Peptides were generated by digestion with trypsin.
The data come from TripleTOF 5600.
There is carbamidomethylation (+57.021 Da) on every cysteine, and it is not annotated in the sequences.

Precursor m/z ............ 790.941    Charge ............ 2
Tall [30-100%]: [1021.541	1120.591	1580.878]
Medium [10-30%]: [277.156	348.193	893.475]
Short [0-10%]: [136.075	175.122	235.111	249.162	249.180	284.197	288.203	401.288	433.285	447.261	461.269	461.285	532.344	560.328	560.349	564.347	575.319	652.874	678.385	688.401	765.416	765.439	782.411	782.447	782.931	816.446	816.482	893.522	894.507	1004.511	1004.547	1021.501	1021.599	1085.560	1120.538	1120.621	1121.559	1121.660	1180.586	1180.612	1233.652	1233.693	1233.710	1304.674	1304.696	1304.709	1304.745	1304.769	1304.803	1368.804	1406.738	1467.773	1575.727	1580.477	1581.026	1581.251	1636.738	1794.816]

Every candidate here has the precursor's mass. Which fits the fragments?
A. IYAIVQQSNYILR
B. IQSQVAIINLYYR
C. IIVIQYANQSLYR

A, that is, IYAIVQQSNYILR. b and y ions with a match: 20 for A, 2 for B and 2 for C.

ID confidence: 99%
Marked peaks: precursor (1580.88); y8 (1021.54); b3 (348.19); y7 (893.48); b2 (277.16); a2 (249.16); y10 (1233.69); y6 (765.42); b4 (461.27); y9 (1120.62); internal YAIV (447.26); y11 (1304.75); b5 (560.35); y2 (288.20); y3 (401.29); b7 (816.45); y4 (564.35); y8-NH3 (1004.51); imm Y (136.08); b6 (688.40); y5 (678.39); b10 (1180.61); y1 (175.12); y11²⁺ (652.87); internal AIV (284.20); y12 (1467.77)